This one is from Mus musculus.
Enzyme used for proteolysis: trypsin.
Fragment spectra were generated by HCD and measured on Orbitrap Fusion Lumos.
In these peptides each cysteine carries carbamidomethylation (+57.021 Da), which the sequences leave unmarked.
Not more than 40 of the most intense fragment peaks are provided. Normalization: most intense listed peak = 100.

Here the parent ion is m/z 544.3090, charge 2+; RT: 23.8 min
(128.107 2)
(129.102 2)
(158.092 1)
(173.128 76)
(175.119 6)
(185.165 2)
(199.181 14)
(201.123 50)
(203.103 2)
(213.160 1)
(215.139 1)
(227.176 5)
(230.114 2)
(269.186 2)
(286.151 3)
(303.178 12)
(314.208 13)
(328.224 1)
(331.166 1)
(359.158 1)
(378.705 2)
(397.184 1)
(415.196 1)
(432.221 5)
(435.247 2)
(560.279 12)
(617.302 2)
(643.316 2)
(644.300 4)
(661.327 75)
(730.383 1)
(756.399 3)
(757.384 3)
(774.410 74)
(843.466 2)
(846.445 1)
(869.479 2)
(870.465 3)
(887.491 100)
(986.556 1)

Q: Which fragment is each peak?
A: y1 (175.119), y2 (303.178), y3 (432.221), y4 (560.279), y5 (661.327), y5^2+ (331.166), y6 (774.410), y7 (887.491), y8 (986.556), b2 (201.123), b3 (314.208), y1-NH3 (158.092), y2-NH3 (286.151), y3-NH3 (415.196), y5-H2O (643.316), y5-NH3 (644.300), y6-H2O (756.399), y6-NH3 (757.384), y6-H2O^2+ (378.705), y7-H2O (869.479), y7-NH3 (870.465), y7-H2O^2+ (435.247), a2 (173.128), VI-CO internal (185.165), II-CO internal (199.181), VI internal (213.160), IT internal (215.139), II internal (227.176), TQ internal (230.114), IIT internal (328.224), TQE internal (359.158)

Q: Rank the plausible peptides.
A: TVIITQEQR (prob. 0.99)

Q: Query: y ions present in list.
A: y1, y2, y3, y4, y5, y6, y7 and y8.

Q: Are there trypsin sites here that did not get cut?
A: None.

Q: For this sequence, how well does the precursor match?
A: Error in ppm: +0.1 (calculated m/z 544.3089).

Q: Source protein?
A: Phosphoenolpyruvate carboxykinase, cytosolic [GTP] (Pck1, Q9Z2V4), residues 92 to 100.